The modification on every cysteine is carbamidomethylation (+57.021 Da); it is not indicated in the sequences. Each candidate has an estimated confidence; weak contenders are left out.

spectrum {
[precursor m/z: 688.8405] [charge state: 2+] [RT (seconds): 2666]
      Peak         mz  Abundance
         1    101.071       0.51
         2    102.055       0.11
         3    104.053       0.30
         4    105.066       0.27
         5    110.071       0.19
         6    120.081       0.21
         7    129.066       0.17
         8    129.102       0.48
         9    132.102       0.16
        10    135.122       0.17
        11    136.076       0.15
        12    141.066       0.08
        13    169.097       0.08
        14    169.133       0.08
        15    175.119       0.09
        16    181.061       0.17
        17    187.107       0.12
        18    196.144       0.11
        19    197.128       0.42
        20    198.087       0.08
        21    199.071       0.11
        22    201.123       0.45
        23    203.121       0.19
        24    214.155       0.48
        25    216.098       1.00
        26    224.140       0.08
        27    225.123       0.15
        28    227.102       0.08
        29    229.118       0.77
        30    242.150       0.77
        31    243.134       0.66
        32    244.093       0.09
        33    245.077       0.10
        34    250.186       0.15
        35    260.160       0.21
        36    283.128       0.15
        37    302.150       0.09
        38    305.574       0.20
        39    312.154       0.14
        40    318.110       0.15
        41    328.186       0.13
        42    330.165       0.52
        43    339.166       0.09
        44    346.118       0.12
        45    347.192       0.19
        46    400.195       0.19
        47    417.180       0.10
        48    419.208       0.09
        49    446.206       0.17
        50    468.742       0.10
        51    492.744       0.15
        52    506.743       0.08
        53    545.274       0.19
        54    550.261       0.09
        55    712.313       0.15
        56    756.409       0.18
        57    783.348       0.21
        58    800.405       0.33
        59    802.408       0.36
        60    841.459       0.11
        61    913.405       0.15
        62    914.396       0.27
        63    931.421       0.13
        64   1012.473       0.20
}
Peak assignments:
- 132.102: y1
- 260.160: y2
- 347.192: y3
- 242.150: b2
- 931.421: b8
- 243.134: y2-17
- 330.165: y3-17
- 224.140: b2-18
- 225.123: b2-17
- 339.166: b3-18
- 712.313: b6-17
- 783.348: b7-17
- 913.405: b8-18
- 914.396: b8-17
- 1012.473: b9-18
- 506.743: b9-18^2
- 550.261: b10-18^2
- 101.071: a1
- 214.155: a2
- 318.110: internal-DAM
- 417.180: internal-DAMV
- 446.206: internal-KDAM
- 102.055: E immonium
- 104.053: M immonium
Putative IDs:
#1 QLDEKDAMVSQL (0.90)
Chemical formula: C57H97N15O22S | Calculated monoisotopic mass: 1375.6653 Da | Bond coverage: 5 of 11 | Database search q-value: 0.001 | Precursor neutral mass: 1375.666 Da | Cleavage: one end was not made by the enzyme | Order taken from the database: Q1-L2, D3-M8

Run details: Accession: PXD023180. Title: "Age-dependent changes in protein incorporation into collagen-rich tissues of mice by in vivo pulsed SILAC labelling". This sample is of Mus musculus origin. Sample conditions: treatment: pulsed SILAC heavy lysine diet. Protein cleavage by trypsin. Fragmentation was carried out by HCD.